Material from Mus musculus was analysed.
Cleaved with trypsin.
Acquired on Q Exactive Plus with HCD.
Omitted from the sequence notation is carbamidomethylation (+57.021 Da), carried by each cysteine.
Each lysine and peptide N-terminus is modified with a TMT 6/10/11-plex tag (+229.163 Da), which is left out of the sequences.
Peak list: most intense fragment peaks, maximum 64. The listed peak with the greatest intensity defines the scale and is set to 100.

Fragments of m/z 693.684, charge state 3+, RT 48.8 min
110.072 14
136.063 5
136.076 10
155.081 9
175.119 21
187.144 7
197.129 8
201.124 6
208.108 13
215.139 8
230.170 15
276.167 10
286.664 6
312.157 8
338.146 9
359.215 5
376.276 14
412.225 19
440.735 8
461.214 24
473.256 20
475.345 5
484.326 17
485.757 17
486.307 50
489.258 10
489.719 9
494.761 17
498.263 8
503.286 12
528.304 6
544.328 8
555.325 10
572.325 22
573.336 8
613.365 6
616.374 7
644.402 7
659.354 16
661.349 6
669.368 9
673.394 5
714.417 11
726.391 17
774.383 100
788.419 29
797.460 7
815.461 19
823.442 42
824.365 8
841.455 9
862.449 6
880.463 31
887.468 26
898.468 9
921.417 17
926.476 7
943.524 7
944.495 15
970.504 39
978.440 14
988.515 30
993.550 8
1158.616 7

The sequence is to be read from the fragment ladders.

Precursor neutral mass is 2078.030 Da (m/z 693.684, charge state 3+).

The y ions, taken from the C-terminus, build up from water plus a proton (19.018):
y1 175.119: +156.101 = R
y2 276.167: +101.048 = T
y4 486.307: +210.140 = perhaps L/I + P (order unknown)
y? 824.365: +338.058 = an unread stretch
y? 921.417: +97.052 = P
y? 978.440: +57.023 = G
Final y -> MH+: 1100.60 = an unread stretch

b ions: N-terminus first, starting mass one proton (1.007):
b1 359.215: +358.208 = E with the terminal +229.16
b2 473.256: +114.041 = N
b3 572.325: +99.069 = V
b4 659.354: +87.029 = S
b5 774.383: +115.029 = D
b6 887.468: +113.085 = L/I
b7 988.515: +101.047 = T
b9 1158.616: +170.101 = perhaps A + V, or G + L/I (order unknown)

Across the two ladders, b 988.515 to the complement of y 978.440: 113.09 = L/I

From these steps alone: ENVSDLTLGP[338.058][210.140]TR. Each L may be isoleucine.

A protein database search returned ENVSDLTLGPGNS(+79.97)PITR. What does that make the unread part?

GNS(+79.97) accounts for the 338.058 gap (calc. 338.063).
PI accounts for the 210.140 gap (calc. 210.137).
The peptide's calculated mass is 2078.025 Da.

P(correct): 99%
Fragment ions: 155.081 -> internal GP; 175.119 -> y1; 187.144 -> internal LT-28; 197.129 -> internal LT-18; 215.139 -> internal LT; 230.170 -> intact tag; 276.167 -> y2; 359.215 -> b1; 412.225 -> y8-98(2+); 440.735 -> y9-98(2+); 461.214 -> y8(2+); 473.256 -> b2; 486.307 -> y4; 489.719 -> y9(2+); 544.328 -> a3; 555.325 -> y5-98; 572.325 -> b3; 659.354 -> b4; 669.368 -> y6-98; 726.391 -> y7-98; 774.383 -> b5; 823.442 -> y8-98; 824.365 -> y7; 880.463 -> y9-98; 887.468 -> b6; 921.417 -> y8; 970.504 -> b7-18; 978.440 -> y9; 988.515 -> b7; 993.550 -> y10-98; 1158.616 -> b9